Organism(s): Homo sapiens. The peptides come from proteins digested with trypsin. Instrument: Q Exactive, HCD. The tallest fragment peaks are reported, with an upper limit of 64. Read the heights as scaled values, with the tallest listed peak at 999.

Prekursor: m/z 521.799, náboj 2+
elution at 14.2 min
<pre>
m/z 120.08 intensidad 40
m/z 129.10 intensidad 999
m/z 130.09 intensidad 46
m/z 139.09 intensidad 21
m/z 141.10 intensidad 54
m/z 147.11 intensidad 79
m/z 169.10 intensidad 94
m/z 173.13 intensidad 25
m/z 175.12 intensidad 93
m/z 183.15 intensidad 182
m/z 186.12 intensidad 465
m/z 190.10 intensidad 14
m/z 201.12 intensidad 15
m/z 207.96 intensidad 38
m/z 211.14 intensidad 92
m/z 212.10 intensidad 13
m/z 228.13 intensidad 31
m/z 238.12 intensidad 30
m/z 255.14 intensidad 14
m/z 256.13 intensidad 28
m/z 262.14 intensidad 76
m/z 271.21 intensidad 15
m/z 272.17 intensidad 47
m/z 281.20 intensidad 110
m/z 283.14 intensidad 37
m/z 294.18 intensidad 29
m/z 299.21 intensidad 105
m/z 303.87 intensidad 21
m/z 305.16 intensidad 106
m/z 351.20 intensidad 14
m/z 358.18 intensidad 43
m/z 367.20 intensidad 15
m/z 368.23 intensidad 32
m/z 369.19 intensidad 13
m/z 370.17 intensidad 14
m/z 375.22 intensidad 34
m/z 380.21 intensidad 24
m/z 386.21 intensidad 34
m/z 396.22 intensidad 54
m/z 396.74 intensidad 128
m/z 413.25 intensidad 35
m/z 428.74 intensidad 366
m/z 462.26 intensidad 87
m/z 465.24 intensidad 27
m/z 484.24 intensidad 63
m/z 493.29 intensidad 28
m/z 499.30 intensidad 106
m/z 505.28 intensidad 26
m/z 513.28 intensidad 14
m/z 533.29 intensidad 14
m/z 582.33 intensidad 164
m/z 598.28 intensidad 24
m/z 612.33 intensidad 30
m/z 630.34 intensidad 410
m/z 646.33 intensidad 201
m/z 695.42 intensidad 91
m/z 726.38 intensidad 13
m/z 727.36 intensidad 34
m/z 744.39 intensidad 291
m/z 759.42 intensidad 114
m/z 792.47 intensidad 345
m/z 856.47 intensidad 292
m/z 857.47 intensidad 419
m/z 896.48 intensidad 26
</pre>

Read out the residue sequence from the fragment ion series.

Precursor neutral mass is 1041.583 Da (m/z 521.799, charge state 2+).

y ladder (C-terminus first), start = water + proton (19.018):
y1 147.11: +128.09 = K
y2 262.14: +115.03 = D
y3 375.22: +113.08 = L/I
y4 462.26: +87.04 = S
y5 533.29: +71.03 = A
y6 630.34: +97.05 = P
y7 744.39: +114.05 = N
y8 857.47: +113.08 = L/I
What is left from the last y ion to MH+: 185.12 = a gap consistent with G + K

The b-ion series, read from the N-terminus, with a start of 1.007 (one proton):
b2 186.12: +185.11 = a gap consistent with G + K
b3 299.21: +113.09 = L/I
b4 413.25: +114.04 = N
b(n) 896.48: +483.23 = residues left unassigned
MH+ - H2O - last b ion: 128.10 = K

Sequence with mass gaps: [185.11]LNPASLDK. Any L could be I.

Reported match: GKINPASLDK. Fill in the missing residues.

Gap 185.11 -> GK (185.116)
The whole peptide comes to 1041.582 Da, against 1041.583 measured.

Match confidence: very strong
Ion assignments:
ion	m/z
y1 +K	147.11
y2 +D	262.14
y3 +L	375.22
y4 +S	462.26
y5 +A	533.29
y6 +P	630.34
y7 +N	744.39
y8 +I	857.47
y9(2+) +K	493.29
b2 +GK	186.12
b3 +I	299.21
b4 +N	413.25
b9	896.48
y1-H2O	129.10
y1-NH3	130.09
y6-H2O	612.33
y7-H2O	726.38
y7-NH3	727.36
b2-NH3	169.10
b3-H2O	281.20
b4-NH3	396.22
a3	271.21
precursor-NH3(2+)	513.28
PAS-H2O internal	238.12
PAS internal	256.13
NPA internal	283.14
NPAS internal	370.17
PASLD internal	484.24